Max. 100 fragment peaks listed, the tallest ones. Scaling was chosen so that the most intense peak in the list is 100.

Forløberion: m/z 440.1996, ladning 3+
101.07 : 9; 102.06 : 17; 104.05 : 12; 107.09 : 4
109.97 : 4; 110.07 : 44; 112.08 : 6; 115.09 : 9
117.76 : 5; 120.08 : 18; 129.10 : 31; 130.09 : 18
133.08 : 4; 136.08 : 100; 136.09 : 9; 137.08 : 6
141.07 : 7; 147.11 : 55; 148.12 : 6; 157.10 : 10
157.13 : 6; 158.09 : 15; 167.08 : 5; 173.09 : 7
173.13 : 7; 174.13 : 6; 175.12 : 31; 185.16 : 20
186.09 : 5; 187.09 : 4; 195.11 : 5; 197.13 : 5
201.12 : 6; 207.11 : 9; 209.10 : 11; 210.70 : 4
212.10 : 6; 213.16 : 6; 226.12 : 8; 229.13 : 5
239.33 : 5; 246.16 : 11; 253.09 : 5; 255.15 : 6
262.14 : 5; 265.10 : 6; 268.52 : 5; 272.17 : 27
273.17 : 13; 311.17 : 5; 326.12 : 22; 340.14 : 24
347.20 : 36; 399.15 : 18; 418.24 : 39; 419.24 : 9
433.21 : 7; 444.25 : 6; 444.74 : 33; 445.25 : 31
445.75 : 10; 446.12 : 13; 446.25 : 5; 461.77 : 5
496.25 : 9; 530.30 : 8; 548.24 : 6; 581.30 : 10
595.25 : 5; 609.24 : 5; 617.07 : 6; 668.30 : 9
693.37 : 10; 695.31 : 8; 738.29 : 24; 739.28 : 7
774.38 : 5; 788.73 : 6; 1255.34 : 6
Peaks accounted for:
* 147.11 = y1
* 246.16 = y2
* 347.20 = y3
* 418.24 = y4
* 253.09 = y5^2
* 129.10 = y1-H2O
* 229.13 = y2-NH3
* 311.17 = a2
* 399.15 = b6-NH3^2 or b6-H2O^2
* 419.24 = y4 13C
Call: (ac)-ES(ph)TM(ox)KVSATVK [leaning, 75%]; or (ac)-EST(ph)M(ox)KVSATVK [doubtful, 20%]
Precursor neutral mass: 1317.577 Da

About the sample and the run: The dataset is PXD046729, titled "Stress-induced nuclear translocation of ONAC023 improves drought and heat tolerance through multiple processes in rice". Material from Oryza sativa was analysed. The sample: strain: Zhonghua 11 (japonica); material: seedlings; extract: anti-FLAG immunoprecipitation, in-gel trypsin digest. MS instrument: LTQ Orbitrap Velos. Fragment tolerance: 0.5 m/z.